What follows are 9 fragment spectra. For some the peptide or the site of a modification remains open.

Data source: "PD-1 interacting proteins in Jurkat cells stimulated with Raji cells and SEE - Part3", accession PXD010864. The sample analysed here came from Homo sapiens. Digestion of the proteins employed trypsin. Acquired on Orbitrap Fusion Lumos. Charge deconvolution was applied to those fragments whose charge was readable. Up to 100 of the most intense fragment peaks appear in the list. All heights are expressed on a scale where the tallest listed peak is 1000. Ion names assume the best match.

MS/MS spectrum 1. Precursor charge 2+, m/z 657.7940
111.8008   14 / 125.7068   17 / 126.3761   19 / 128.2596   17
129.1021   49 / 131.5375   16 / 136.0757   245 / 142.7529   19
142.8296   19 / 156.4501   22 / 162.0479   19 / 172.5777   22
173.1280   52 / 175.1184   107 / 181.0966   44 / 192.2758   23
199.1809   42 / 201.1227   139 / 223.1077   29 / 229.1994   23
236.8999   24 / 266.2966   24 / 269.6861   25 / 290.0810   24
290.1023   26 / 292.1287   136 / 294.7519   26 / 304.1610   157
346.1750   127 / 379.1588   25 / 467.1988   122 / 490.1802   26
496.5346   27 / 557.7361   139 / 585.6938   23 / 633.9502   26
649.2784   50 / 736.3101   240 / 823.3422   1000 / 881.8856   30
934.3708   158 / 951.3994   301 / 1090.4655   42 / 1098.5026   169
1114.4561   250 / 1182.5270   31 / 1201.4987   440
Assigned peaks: 175.12 [y(1)+], 304.16 [y(2)+], 649.28 [y(5)+], 736.31 [y(6)+], 823.34 [y(7)+], 951.40 [y(8)+], 1114.46 [y(9)+], 557.74 [y(9)++], 1201.50 [y(10)+], 201.12 [b(2)+], 934.37 [y(8)-NH3+], 467.20 [y(8)-H2O++], 346.18 [b(3)-H2O+], 173.13 [a(2)+], 292.13 [internal YQ], 379.16 [internal SYQ], 136.08 [imm(Y)]
Possible peptides: {"ISYQSSS[+27.9949]TEER": 0.55, "ISYQSSST[+27.9949]EER": 0.35}

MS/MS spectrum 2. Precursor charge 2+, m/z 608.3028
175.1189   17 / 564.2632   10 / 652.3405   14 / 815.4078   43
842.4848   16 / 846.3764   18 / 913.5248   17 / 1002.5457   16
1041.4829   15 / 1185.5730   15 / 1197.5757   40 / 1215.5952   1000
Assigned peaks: 175.12 [y(1)+], 652.34 [y(5)+], 564.26 [b(5)+], 1041.48 [b(9)+], 1215.60 [p+]
Possible peptides: {"ALELDSNLYR and a sodium ion in place of a proton (+21.982 Da), position not fixed by the fragments": 0.35}

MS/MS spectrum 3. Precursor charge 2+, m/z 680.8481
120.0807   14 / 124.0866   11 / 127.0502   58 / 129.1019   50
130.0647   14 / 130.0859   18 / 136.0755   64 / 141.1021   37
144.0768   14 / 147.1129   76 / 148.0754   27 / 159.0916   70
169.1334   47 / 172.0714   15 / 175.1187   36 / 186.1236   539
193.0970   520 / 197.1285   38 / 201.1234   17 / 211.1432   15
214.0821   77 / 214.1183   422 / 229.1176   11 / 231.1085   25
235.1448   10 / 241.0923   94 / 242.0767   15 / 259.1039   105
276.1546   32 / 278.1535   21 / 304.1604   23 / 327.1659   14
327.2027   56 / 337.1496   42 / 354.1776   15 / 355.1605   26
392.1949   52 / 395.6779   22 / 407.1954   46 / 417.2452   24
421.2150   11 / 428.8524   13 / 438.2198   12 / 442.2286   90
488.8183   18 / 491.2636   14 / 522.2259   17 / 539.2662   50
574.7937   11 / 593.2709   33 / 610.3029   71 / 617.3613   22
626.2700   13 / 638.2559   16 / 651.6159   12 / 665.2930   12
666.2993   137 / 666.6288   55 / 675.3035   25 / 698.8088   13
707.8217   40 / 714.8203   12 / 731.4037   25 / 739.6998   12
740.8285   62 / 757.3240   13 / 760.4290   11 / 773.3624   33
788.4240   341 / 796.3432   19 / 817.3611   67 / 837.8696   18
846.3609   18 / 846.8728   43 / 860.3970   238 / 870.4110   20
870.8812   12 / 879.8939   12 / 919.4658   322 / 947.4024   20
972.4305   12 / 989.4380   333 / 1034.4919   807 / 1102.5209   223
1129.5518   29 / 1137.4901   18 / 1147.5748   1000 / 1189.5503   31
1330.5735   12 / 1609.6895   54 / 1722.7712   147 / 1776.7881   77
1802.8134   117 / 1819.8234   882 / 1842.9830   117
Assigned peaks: 175.12 [y(1)+], 304.16 [y(2)+], 417.25 [y(3)+], 617.36 [y(5)+], 731.40 [y(6)+], 788.42 [y(7)+], 919.47 [y(8)+], 1034.49 [y(9)+], 1147.57 [y(10)+], 214.12 [b(2)+], 327.20 [b(3)+], 442.23 [b(4)+], 186.12 [a(2)+], 144.08 [internal GN-CO], 172.07 [internal GN], 201.12 [internal SL], 229.12 [internal ID], 241.09 [internal GNS-H2O], 259.10 [internal GNS]
Possible peptides: {"[+57.0215]-GVIDMGNSLIER": 0.65}

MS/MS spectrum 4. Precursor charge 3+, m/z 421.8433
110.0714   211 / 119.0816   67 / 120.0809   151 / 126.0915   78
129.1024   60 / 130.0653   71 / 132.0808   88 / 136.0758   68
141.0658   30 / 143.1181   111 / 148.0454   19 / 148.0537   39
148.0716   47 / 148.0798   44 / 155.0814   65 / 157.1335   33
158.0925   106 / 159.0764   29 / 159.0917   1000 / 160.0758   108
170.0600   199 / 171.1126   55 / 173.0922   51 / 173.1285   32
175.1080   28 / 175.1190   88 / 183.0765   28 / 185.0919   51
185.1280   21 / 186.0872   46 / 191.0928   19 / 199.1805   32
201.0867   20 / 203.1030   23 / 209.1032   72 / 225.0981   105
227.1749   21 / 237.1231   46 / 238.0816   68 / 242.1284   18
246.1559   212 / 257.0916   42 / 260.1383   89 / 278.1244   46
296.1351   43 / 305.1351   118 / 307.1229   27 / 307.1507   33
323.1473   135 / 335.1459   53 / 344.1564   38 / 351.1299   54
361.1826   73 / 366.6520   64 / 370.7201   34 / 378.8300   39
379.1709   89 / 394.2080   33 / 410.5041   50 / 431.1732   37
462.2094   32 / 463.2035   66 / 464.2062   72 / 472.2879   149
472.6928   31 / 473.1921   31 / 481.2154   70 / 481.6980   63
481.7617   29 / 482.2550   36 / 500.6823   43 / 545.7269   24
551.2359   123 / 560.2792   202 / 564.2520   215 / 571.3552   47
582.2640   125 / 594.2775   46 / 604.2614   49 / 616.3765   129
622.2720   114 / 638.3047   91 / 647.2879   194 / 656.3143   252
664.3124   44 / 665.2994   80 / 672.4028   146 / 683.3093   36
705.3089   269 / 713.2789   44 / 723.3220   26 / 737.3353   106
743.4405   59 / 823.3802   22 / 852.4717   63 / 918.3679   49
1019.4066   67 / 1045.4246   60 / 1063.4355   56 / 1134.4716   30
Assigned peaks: 175.12 [y(1)+], 246.16 [y(2)+], 361.18 [y(3)+], 431.17 [y(7)++], 481.70 [y(8)++], 1063.44 [y(9)+], 1134.47 [y(10)+], 378.83 [y(10)+++], 201.09 [b(2)+], 158.09 [y(1)-NH3+], 344.16 [y(3)-NH3+], 472.69 [y(8)-H2O++], 1045.42 [y(9)-H2O+], 183.08 [b(2)-H2O+], 173.09 [a(2)+], 120.08 [imm(F)], 473.19 [y(8)-H2O++ M+1]
Possible peptides: {"EATTEFSVDAR, carrying a calcium ion in place of two protons (+37.947 Da) at an undetermined site": 0.40}

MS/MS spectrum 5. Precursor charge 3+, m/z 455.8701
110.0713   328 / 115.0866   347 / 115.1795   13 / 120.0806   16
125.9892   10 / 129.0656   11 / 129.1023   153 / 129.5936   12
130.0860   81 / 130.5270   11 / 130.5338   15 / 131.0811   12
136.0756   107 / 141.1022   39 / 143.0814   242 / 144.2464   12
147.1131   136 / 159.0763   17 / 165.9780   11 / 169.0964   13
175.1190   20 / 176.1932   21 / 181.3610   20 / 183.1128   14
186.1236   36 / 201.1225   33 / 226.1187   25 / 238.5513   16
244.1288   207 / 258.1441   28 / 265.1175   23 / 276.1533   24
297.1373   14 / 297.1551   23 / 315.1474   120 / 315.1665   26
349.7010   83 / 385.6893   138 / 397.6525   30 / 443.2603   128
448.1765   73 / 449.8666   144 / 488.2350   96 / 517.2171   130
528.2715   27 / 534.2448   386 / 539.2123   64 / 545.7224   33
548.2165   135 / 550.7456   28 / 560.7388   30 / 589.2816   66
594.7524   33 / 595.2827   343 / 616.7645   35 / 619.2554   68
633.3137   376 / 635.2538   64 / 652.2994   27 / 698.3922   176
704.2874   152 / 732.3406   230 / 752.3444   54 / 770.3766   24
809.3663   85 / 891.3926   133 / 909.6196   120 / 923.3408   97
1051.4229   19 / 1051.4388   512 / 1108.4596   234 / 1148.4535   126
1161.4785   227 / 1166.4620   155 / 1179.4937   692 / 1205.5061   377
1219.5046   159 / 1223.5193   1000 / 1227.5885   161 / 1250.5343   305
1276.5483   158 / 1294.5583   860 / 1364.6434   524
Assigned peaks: 147.11 [y(1)+], 443.26 [y(4)+], 1051.44 [y(9)+], 1223.52 [y(11)+], 1294.56 [y(12)+], 143.08 [b(2)+], 315.17 [b(4)+], 923.34 [b(9)+], 1148.45 [b(11)+], 129.10 [y(1)-H2O+], 130.09 [y(1)-NH3+], 201.12 [y(2)-NH3+], 385.69 [y(7)-NH3++], 517.22 [y(9)-H2O++], 1205.51 [y(11)-H2O+], 1276.55 [y(12)-H2O+], 297.16 [b(4)-H2O+], 115.09 [a(2)+], 186.12 [a(3)+], 449.87 [p-H2O+++], 226.12 [internal PQ], 244.13 [internal AAT]
Possible peptides: {"AAATPESQEPQAK and a calcium ion in place of two protons (+37.947 Da), position not fixed by the fragments": 0.85}

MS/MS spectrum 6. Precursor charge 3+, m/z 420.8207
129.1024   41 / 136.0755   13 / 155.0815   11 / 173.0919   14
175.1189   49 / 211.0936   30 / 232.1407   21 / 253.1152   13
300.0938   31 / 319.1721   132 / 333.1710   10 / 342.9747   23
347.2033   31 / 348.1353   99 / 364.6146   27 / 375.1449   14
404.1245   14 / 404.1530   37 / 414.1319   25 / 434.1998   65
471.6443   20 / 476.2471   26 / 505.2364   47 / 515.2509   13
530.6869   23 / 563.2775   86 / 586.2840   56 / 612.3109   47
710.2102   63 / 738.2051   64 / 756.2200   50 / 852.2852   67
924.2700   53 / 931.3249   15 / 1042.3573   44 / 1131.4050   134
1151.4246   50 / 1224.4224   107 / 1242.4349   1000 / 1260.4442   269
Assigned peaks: 175.12 [y(1)+], 232.14 [y(2)+], 319.17 [y(3)+], 434.20 [y(4)+], 505.24 [y(5)+], 931.32 [y(8)+], 530.69 [y(9)++], 1131.41 [y(10)+], 756.22 [b(6)+], 1042.36 [y(9)-H2O+], 738.21 [b(6)-H2O+], 924.27 [b(8)-H2O+], 173.09 [a(2)+], 1260.44 [p+]
Possible peptides: {"EAEC[+57.0215]VEADSGR, carrying a calcium ion in place of two protons (+37.947 Da) at an undetermined site": 0.90}

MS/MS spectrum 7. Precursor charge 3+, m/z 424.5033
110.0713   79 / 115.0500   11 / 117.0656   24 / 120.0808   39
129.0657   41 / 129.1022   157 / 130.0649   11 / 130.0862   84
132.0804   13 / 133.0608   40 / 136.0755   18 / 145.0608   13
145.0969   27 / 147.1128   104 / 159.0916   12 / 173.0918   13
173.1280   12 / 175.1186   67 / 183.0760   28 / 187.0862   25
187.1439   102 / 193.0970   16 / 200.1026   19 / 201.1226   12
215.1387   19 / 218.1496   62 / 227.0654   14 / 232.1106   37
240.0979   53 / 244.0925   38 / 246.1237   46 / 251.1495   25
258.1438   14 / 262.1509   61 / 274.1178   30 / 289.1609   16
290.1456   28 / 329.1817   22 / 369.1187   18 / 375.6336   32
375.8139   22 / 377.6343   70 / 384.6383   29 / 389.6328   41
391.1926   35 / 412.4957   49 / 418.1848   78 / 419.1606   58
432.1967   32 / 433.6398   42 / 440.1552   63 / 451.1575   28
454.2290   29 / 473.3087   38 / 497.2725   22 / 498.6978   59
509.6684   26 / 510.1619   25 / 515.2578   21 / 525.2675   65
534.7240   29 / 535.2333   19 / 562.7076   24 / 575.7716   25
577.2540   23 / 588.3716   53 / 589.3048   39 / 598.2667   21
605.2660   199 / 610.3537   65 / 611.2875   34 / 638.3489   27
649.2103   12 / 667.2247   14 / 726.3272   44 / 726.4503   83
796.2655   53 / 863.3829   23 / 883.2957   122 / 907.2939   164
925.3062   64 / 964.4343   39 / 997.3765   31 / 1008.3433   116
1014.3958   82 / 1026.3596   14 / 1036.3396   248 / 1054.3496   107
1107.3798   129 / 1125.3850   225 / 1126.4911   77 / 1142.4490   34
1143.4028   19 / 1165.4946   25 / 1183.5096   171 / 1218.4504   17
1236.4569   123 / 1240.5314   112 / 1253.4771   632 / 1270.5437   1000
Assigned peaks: 147.11 [y(1)+], 218.15 [y(2)+], 451.16 [y(7)++], 1014.40 [y(8)+], 1142.45 [y(9)+], 667.22 [b(5)+], 796.27 [b(6)+], 925.31 [b(7)+], 1054.35 [b(8)+], 1125.39 [b(9)+], 129.10 [y(1)-H2O+], 130.09 [y(1)-NH3+], 201.12 [y(2)-NH3+], 329.18 [y(3)-H2O+], 883.30 [y(7)-H2O+], 498.70 [y(8)-H2O++], 240.10 [b(2)-H2O+], 649.21 [b(5)-H2O+], 907.29 [b(7)-H2O+], 1036.34 [b(8)-H2O+], 1107.38 [b(9)-H2O+], 1026.36 [a(8)+]
Possible peptides: {"EQLEEEEEAK with a calcium ion in place of two protons (+37.947 Da) (unlocalised)": 0.90}

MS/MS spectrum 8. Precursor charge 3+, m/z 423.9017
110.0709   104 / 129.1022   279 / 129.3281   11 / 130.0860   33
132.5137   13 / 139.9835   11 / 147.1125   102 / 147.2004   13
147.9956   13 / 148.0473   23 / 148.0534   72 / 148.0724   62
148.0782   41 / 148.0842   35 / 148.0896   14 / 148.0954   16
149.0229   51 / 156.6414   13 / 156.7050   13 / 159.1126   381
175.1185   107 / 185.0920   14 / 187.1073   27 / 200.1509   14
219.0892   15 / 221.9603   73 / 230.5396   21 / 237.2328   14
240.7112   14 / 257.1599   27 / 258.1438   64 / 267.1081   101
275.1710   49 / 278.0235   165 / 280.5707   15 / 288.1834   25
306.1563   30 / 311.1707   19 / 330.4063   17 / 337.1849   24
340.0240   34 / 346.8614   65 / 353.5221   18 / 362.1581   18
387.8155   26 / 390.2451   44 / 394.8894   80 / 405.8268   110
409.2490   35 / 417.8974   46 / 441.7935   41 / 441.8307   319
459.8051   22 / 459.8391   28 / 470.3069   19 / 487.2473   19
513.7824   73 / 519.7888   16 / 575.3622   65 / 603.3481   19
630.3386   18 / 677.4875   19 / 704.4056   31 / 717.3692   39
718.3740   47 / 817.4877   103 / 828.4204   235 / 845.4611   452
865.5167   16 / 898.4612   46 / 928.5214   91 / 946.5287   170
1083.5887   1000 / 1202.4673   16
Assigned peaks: 175.12 [y(1)+], 390.25 [y(3)+], 575.36 [y(4)+], 288.18 [y(4)++], 704.41 [y(5)+], 817.49 [y(6)+], 409.25 [y(6)++], 946.53 [y(7)+], 1083.59 [y(8)+], 394.89 [y(9)+++], 187.11 [b(2)+], 928.52 [y(7)-H2O+], 306.16 [b(3)-H2O+], 159.11 [a(2)+], 417.90 [p-H2O+++], 267.11 [internal HE], 110.07 [imm(H)]
Possible peptides: {"SVHELEK[+57.0215]SKR": 0.75}

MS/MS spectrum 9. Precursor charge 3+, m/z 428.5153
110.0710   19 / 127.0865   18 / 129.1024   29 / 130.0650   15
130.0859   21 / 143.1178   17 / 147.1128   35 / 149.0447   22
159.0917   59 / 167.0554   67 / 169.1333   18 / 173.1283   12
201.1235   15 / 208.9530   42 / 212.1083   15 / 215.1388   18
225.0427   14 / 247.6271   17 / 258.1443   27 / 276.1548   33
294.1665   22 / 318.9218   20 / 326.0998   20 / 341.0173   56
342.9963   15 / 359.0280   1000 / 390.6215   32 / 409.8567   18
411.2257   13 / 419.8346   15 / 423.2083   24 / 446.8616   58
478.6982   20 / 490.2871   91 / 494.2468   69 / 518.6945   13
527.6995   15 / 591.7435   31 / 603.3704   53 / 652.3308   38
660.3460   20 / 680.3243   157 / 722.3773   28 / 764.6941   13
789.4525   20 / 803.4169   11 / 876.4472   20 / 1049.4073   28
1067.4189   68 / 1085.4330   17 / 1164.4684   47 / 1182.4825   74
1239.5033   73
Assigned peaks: 147.11 [y(1)+], 276.15 [y(2)+], 478.70 [y(8)++], 1085.43 [y(9)+], 1182.48 [y(10)+], 591.74 [y(10)++], 129.10 [y(1)-H2O+], 130.09 [y(1)-NH3+], 258.14 [y(2)-H2O+], 1067.42 [y(9)-H2O+], 1164.47 [y(10)-H2O+]
Possible peptides: {"TPEVDDEALEK, carrying a calcium ion in place of two protons (+37.947 Da) at an undetermined site": 0.40}